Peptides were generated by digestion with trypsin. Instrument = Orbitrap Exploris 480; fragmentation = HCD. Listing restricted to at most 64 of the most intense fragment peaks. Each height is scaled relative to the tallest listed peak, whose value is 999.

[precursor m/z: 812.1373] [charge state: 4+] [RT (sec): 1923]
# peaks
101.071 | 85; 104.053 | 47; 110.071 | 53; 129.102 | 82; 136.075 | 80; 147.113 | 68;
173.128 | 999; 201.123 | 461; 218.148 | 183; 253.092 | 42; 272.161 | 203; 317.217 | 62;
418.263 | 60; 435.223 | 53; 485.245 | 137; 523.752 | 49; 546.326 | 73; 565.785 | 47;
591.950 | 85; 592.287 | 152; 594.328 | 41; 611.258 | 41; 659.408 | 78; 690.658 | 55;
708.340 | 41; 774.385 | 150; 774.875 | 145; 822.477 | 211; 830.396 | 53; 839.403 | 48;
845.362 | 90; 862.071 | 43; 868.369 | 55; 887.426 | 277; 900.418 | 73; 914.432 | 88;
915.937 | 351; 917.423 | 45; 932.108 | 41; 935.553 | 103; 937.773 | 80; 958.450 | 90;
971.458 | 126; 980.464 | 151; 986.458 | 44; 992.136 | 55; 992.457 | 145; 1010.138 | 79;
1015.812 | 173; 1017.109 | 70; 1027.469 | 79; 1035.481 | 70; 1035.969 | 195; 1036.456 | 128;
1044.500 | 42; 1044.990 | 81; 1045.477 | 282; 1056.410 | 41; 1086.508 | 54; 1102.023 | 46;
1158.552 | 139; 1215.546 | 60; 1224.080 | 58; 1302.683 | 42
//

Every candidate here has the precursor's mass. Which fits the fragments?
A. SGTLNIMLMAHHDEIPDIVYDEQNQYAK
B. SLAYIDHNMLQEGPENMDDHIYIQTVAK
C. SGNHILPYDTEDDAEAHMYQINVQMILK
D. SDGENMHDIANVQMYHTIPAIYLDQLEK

Best fit: B
Totals of matched b and y ions: 5 for A, 27 for B, 1 for C and 1 for D.

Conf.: confident
Annotated peaks:
101.07	immonium Q
104.05	immonium M
110.07	immonium H
129.10	y1-H2O
136.08	immonium Y
147.11	y1
173.13	a2
201.12	b2
218.15	y2
253.09	internal DH
272.16	b3
317.22	y3
418.26	y4
435.22	b4
546.33	y5
591.95	y15^3
592.29	y15^3 isotope
594.33	y10^2
659.41	y6
708.34	b12^2
774.39	y13^2
822.48	y7
830.40	y14-NH3^2
887.43	y15^2
914.43	b8
915.94	y16^2
935.55	y8
937.77	y24^3
971.46	y17-H2O^2
980.46	y17^2
992.14	y25^3
1010.14	b26^3
1015.81	y26^3
1027.47	b9-H2O
1035.48	y18-H2O^2
1035.97	y18-NH3^2
1044.50	y18^2
1045.48	b9
1158.55	b10
1302.68	y11